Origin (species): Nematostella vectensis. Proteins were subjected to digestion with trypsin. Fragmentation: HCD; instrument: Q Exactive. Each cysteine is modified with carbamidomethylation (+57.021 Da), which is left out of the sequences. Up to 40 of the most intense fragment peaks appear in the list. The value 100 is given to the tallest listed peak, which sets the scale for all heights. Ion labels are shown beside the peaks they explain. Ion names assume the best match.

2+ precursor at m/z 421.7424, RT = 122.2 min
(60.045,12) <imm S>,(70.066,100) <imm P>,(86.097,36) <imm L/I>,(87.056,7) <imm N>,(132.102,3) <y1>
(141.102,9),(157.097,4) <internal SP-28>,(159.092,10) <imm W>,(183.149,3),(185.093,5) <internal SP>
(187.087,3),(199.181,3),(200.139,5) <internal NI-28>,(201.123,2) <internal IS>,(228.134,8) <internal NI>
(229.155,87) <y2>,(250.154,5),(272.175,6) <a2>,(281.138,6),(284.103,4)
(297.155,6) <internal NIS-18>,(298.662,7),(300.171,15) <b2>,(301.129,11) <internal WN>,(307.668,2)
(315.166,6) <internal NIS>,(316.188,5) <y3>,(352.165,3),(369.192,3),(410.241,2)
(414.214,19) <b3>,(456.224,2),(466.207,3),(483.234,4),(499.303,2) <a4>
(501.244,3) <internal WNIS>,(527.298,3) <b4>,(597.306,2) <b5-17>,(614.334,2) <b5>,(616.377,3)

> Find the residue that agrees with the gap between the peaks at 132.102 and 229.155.
For a gap of 97.053, the match is proline (P), with residue mass 97.053.

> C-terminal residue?
It is leucine or isoleucine (L/I).

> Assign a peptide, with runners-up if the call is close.
LWNISPL - secure, 99%

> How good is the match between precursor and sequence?
theoretical_mz=421.7422; error=+0.5 ppm.

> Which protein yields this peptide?
Actin-interacting protein 1 (NEMVEDRAFT_v1g164461, A7RZB4), residues 600 to 606.